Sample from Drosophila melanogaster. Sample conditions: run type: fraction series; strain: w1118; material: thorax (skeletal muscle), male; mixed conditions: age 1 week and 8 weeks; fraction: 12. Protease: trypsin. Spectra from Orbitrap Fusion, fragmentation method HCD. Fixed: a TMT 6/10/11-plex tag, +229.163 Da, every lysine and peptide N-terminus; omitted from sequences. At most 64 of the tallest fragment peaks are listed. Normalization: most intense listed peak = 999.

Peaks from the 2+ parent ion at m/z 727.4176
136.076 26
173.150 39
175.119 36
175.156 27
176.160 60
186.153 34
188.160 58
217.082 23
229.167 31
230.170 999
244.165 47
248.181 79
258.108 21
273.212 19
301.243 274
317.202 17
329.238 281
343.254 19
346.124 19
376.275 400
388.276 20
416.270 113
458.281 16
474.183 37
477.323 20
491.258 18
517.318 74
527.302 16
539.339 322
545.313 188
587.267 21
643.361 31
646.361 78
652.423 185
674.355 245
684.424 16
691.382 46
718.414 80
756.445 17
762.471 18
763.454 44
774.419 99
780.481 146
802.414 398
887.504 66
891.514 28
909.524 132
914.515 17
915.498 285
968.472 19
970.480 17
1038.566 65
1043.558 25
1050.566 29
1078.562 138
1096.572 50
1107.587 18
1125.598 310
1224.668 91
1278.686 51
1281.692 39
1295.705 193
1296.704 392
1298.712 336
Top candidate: VSEEQLYK
Conf.: confident
Chemical formula: C60[13C]8H110N12[15N]2O20
Theoretical neutral mass: 1452.8230 Da
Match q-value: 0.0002
Source protein: Putative 1-phosphatidylinositol 3-phosphate 5-kinase (fab1, O96838)
Residues: 939-946
Order taken from the database: none
Fragment ions:
136.076 26 Y immonium
173.150 39 ?
175.119 36 ?
175.156 27 ?
176.160 60 ?
186.153 34 ?
188.160 58 ?
217.082 23 int. SE
229.167 31 ?
230.170 999 intact tag
244.165 47 ?
248.181 79 ?
258.108 21 int. EQ
273.212 19 ?
301.243 274 a(1)+
317.202 17 ?
329.238 281 b(1)+
343.254 19 ?
346.124 19 int. SEE
376.275 400 y(1)+
388.276 20 a(2)+
416.270 113 b(2)+
458.281 16 ?
474.183 37 int. SEEQ
477.323 20 ?
491.258 18 ?
517.318 74 a(3)+
527.302 16 b(3)-H2O+
539.339 322 y(2)+
545.313 188 b(3)+
587.267 21 ?
643.361 31 ?
646.361 78 a(4)+
652.423 185 y(3)+
674.355 245 b(4)+
684.424 16 ?
691.382 46 ?
718.414 80 precursor-H2O++
756.445 17 ?
762.471 18 y(4)-H2O+
763.454 44 y(4)-NH3+
774.419 99 a(5)+
780.481 146 y(4)+
802.414 398 b(5)+
887.504 66 a(6)+
891.514 28 y(5)-H2O+
909.524 132 y(5)+
914.515 17 ?
915.498 285 b(6)+
968.472 19 ?
970.480 17 ?
1038.566 65 y(6)+
1043.558 25 ?
1050.566 29 a(7)+
1078.562 138 b(7)+
1096.572 50 ?
1107.587 18 y(7)-H2O+
1125.598 310 y(7)+
1224.668 91 ?
1278.686 51 ?
1281.692 39 ?
1295.705 193 ?
1296.704 392 ?
1298.712 336 ?